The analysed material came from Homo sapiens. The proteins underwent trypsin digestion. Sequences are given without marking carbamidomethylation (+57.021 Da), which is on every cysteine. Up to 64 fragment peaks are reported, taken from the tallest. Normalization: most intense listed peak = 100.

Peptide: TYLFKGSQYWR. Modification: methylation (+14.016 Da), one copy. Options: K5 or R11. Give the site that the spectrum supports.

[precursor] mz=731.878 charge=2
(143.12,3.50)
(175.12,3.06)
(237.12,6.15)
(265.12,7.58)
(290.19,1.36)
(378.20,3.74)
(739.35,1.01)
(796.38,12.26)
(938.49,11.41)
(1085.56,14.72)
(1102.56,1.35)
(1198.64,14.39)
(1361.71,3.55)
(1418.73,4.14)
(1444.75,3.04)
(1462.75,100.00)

Compatible with y1 at 175.12, y6 at 796.38 and b9 at 1102.56: K5. Not compatible: R11. Position of the modification: K5. Written out: TYLFK(me)GSQYWR.

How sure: 0.90
Fragment ions: {"p": 1462.75, "y8": 1085.56, "y9": 1198.64, "y6": 796.38, "y7": 938.49, "b2": 265.12, "a2": 237.12, "b3": 378.20, "y10": 1361.71, "y1": 175.12, "internal FK(me)": 290.19, "b9": 1102.56, "y5": 739.35}